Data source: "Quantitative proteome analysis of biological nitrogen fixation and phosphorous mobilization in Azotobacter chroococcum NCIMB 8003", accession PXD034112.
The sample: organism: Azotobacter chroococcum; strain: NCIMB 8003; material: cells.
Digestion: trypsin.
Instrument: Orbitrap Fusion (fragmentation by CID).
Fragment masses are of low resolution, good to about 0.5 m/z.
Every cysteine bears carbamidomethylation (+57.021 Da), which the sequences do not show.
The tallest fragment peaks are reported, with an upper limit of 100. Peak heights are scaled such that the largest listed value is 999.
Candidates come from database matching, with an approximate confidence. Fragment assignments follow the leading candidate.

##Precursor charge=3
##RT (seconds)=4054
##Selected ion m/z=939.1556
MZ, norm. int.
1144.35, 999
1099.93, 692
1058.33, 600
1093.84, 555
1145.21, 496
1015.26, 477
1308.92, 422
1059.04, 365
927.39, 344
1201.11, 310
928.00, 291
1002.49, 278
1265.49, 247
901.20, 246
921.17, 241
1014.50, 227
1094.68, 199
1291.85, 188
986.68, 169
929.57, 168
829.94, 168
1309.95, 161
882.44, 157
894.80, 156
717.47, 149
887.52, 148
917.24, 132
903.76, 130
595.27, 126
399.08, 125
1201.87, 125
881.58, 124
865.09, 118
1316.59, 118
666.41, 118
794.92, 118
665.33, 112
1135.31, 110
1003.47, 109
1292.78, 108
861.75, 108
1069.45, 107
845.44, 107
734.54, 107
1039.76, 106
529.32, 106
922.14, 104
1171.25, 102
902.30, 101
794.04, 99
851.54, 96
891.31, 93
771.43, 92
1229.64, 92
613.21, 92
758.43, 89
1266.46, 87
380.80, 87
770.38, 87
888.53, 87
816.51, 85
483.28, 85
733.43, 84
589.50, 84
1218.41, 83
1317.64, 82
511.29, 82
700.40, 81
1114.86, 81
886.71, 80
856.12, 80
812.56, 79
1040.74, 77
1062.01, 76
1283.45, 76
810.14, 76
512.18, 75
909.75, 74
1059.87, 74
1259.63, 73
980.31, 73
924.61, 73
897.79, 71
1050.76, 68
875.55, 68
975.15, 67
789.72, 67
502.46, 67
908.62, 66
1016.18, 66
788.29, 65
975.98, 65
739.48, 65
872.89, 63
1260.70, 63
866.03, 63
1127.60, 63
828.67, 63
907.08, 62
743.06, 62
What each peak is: {"733.43": "y8", "502.46": "y11++", "1259.63": "y14", "758.43": "y17++", "794.04": "y18++", "865.09": "y20++", "929.57": "y21++", "1014.50": "y23++", "1058.33": "y24++", "1093.84": "y25++", "1144.35": "y26++", "1201.11": "y27++", "1265.49": "y28++", "1308.92": "y29++", "529.32": "b5", "788.29": "b8", "845.44": "b9", "1229.64": "b13", "907.08": "b20++", "511.29": "b5-H2O", "734.54": "b16-H2O++", "1260.70": "y14 M+1"}
Peptide matches:
1) QASEITASGIEAAANAAGQAAAQAASGKKTA [0.99]
PTMs: none | Monoisotopic mass: 2814.4108 Da | Backbone bonds with an ion: 15 of 30 | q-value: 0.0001 | Order taken from the database: Q1-A2, N15-A17, G18-A20, A21-Q23, A24-A31